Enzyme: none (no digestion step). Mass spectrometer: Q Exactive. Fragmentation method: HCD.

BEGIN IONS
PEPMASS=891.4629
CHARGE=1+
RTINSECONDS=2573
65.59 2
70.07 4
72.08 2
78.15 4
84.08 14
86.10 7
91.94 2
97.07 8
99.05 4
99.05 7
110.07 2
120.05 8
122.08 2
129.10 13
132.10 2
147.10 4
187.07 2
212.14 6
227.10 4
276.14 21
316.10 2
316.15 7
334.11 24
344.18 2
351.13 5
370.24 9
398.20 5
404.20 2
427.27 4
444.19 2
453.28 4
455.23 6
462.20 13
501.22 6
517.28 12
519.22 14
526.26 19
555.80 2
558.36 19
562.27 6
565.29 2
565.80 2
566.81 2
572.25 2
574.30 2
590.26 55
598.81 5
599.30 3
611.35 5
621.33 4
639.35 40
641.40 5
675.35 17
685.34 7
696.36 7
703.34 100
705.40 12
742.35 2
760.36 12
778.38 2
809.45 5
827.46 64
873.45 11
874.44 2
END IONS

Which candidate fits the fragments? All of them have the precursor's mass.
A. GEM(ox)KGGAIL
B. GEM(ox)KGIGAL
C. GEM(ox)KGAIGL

C, peptide GEM(ox)KGAIGL.

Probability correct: 0.99
Assigned peaks: 84.08 -> imm K-NH3; 86.10 -> imm L/I; 132.10 -> y1; 187.07 -> b2; 276.14 -> M(ox)K internal; 334.11 -> b3; 370.24 -> KGAI internal; 398.20 -> b4-CH4SO; 404.20 -> M(ox)KGA internal; 444.19 -> b4-H2O; 455.23 -> b5-CH4SO; 462.20 -> b4; 501.22 -> b5-H2O; 519.22 -> b5; 526.26 -> b6-CH4SO; 558.36 -> y6; 562.27 -> a6; 572.25 -> b6-H2O; 590.26 -> b6; 639.35 -> b7-CH4SO; 641.40 -> y7-CH4SO; 675.35 -> a7; 685.34 -> b7-H2O; 703.34 -> b7; 705.40 -> y7; 742.35 -> b8-H2O; 760.36 -> b8; 827.46 -> parent-CH4SO; 873.45 -> parent-H2O; 874.44 -> parent-NH3